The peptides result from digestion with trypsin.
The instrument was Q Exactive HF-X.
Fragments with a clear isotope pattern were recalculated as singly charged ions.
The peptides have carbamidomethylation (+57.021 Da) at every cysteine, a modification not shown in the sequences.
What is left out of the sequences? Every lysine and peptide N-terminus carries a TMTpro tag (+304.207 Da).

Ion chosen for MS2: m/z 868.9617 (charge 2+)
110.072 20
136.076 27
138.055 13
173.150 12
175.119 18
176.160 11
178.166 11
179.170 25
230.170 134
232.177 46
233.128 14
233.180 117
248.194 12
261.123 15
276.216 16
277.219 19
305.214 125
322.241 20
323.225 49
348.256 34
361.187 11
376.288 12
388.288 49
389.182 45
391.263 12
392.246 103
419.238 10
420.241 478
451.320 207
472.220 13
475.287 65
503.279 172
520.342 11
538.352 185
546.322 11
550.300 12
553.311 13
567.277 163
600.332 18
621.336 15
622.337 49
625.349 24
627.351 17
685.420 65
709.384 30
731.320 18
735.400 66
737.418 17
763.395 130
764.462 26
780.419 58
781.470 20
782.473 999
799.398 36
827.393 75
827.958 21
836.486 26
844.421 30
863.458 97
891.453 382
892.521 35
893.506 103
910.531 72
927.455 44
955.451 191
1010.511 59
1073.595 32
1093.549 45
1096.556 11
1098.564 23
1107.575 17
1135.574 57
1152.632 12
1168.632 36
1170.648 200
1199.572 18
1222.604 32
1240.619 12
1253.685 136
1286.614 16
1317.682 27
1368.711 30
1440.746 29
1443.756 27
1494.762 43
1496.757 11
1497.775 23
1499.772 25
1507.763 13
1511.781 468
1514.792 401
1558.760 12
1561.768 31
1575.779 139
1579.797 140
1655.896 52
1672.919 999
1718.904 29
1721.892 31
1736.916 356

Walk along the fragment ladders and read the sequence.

In neutral form, the 2+ precursor at m/z 868.9617 has a mass of 1735.909 Da.

y fragments, read from the C-terminus, starting with one water and one proton (19.018):
y1 451.320: +432.302 = K(+304.21)
y2 538.352: +87.032 = S
y3 685.420: +147.068 = F
y4 782.473: +97.053 = P
y5 910.531: +128.058 = Q
y6 1073.595: +163.064 = Y
y7 1170.648: +97.053 = P
y8 1317.682: +147.034 = M(+15.99)
Subtract the last y ion from the whole peptide (MH+): 419.23 = D with the terminal +304.21

b series | from N-terminus | start H+ (1.007):
b1 420.241: +419.234 = D with the terminal +304.21
b2 567.277: +147.036 = M(+15.99)
b4 827.393: +260.116 = a mass that would fit L/I + M(+15.99), or P + Y
b5 955.451: +128.058 = Q
b7 1199.572: +244.121 = a mass that would fit F + P, or L/I + M
b8 1286.614: +87.042 = S
(MH+ - H2O) less the final b ion: 432.29 = K(+304.21)

The spectrum matches DM(ox)PYQPFSK, whose calculated mass is 1735.910 Da.

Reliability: 0.99
Peaks accounted for: 136.076 is immonium Y, 305.214 is whole tag, 389.182 is internal PYQ, 392.246 is a1, 420.241 is b1, 451.320 is y1, 503.279 is b2-CH4SO, 520.342 is y2-H2O, 538.352 is y2, 567.277 is b2, 600.332 is b3-CH4SO, 685.420 is y3, 763.395 is b4-CH4SO, 764.462 is y4-H2O, 782.473 is y4, 799.398 is a4, 827.393 is b4, 891.453 is b5-CH4SO, 892.521 is y5-H2O, 893.506 is y5-NH3, 910.531 is y5, 927.455 is a5, 955.451 is b5, 1073.595 is y6, 1135.574 is b7-CH4SO, 1152.632 is y7-H2O, 1170.648 is y7, 1199.572 is b7, 1222.604 is b8-CH4SO, 1253.685 is y8-CH4SO, 1286.614 is b8, 1317.682 is y8, 1736.916 is prec